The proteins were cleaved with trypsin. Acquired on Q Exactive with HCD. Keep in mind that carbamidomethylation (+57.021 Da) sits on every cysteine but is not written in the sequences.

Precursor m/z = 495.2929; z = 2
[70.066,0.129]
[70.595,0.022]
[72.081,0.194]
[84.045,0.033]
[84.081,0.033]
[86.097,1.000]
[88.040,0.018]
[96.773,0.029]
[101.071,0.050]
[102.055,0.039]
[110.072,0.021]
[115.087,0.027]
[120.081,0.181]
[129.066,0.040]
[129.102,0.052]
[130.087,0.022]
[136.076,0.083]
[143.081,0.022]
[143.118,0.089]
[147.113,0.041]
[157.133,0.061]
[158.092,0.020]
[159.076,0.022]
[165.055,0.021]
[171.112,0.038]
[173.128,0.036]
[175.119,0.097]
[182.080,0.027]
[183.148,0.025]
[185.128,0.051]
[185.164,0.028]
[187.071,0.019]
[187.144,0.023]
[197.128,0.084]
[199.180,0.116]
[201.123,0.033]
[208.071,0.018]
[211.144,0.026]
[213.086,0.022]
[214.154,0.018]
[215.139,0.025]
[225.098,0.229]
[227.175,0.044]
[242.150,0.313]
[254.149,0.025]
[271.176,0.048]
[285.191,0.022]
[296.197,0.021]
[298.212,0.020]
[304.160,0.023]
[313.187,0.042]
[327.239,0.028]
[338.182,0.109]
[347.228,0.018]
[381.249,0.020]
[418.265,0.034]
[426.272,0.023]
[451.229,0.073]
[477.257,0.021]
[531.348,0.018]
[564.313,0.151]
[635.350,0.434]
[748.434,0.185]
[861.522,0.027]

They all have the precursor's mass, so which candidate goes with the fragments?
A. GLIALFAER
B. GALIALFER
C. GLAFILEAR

Final answer: B, GALIALFER. The b and y ion matches total 4 for A, 10 for B and 4 for C.

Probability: 99%
Explained peaks: 175.119 (y1); 304.160 (y2); 451.229 (y3); 564.313 (y4); 635.350 (y5); 748.434 (y6); 861.522 (y7); 129.066 (b2); 242.150 (b3); 426.272 (b5); 158.092 (y1-17); 101.071 (a2); 214.154 (a3); 157.133 (int(AL-28)); 185.128 (int(AL)); 199.180 (int(LI-28)); 227.175 (int(LI)); 298.212 (int(ALI)); 84.045 (E-18 immonium); 86.097 (L/I immonium); 102.055 (E immonium); 120.081 (F immonium)